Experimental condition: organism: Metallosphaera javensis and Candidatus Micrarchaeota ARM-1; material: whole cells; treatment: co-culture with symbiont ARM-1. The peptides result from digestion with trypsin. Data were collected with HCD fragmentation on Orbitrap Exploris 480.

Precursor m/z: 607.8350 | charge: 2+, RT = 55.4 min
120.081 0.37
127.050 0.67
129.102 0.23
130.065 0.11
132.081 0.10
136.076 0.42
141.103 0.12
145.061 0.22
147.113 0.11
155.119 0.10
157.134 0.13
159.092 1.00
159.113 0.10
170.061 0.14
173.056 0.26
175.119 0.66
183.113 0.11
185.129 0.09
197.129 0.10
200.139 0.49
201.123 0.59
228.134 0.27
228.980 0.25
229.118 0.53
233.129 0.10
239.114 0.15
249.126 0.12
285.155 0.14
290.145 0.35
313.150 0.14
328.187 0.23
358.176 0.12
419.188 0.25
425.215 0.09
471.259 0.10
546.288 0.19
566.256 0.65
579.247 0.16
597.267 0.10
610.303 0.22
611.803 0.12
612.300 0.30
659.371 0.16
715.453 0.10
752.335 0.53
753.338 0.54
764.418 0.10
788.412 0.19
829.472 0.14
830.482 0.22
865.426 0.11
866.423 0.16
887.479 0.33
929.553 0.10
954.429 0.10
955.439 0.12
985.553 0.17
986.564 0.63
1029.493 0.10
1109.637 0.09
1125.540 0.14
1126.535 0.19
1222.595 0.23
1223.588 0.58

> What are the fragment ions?
m/z 147.113: y1 +K
m/z 546.288: y5
m/z 659.371: y6 +L
m/z 788.412: y7 +E
m/z 887.479: y8 +V
m/z 229.118: b2 +DL
m/z 328.187: b3 +V
m/z 129.102: y1-H2O
m/z 471.259: y4-H2O
m/z 201.123: a2

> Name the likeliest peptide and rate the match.
DLVVELGVQDK 0.99

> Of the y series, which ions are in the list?
y1, y5, y6, y7 and y8.

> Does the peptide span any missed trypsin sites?
Zero.

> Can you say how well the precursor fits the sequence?
The calculated value is m/z 607.8350, and the resulting error is 0.0 ppm.

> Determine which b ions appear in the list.
b2 and b3.